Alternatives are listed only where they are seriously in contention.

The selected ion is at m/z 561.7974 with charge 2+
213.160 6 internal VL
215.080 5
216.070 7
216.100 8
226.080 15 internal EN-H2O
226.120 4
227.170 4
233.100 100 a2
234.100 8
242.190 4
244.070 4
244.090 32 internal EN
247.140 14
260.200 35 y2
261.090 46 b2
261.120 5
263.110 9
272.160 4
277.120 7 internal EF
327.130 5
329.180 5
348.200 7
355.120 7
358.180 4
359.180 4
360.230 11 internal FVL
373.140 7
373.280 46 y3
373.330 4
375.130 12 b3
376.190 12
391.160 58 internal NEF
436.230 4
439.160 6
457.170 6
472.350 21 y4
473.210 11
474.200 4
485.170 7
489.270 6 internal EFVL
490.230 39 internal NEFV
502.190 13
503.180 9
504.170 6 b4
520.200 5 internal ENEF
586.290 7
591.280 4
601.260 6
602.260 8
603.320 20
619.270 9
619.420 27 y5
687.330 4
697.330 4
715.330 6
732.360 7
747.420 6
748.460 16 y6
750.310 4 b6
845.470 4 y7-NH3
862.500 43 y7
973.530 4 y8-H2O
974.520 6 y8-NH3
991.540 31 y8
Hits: {"MENEFVLIK": "firm, 99%"}
Monoisotopic mass: 1121.5791 Da
Error: +1.0 ppm
Backbone bonds with an ion: 7 of 8
Protein match: Keratin, type II cytoskeletal 8 (Krt8, Q10758)
Organism: Rattus norvegicus
Neutral mass: 1121.580 Da

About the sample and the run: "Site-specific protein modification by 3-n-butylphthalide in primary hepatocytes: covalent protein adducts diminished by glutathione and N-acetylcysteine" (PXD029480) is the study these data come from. The specimen is from Rattus norvegicus. enzyme=trypsin. Measurements were performed with Q Exactive HF-X as the instrument.